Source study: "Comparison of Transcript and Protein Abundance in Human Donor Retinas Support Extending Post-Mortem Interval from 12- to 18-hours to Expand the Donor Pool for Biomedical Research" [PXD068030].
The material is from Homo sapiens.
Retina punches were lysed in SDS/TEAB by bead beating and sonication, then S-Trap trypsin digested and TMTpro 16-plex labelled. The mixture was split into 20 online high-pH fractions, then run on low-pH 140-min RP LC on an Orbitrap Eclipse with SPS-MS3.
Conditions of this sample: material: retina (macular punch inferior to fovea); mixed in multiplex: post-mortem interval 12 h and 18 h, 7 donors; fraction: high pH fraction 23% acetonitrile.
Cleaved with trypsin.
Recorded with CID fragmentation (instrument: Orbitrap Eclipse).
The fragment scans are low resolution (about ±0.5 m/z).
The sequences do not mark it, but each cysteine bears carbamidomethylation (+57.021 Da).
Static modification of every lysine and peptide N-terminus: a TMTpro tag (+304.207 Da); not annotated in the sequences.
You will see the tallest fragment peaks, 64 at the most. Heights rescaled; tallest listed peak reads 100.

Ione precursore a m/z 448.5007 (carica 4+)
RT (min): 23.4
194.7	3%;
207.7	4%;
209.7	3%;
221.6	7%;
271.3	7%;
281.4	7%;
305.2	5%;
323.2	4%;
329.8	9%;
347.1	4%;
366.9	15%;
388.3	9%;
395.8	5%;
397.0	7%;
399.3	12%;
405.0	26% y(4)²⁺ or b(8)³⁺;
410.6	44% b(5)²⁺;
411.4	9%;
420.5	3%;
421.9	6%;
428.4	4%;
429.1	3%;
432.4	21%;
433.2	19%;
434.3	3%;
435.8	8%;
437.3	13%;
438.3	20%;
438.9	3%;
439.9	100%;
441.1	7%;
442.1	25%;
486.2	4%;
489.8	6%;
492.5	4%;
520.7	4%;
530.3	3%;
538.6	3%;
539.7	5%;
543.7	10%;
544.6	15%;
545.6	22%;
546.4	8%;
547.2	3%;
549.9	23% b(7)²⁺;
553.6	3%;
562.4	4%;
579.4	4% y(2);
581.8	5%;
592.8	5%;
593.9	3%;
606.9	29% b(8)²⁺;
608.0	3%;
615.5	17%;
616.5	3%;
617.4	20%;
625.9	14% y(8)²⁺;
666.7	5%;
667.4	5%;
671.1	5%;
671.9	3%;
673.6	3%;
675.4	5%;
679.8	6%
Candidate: HVAAHYDNQK
Posterior probability: 98%
PTMs: only the fixed ones; Formula: C67[13C]14H125N19[15N]4O22; Theoretical neutral mass: 1789.9721 Da; Error: +0.9 ppm; Neutral mass: 1789.974 Da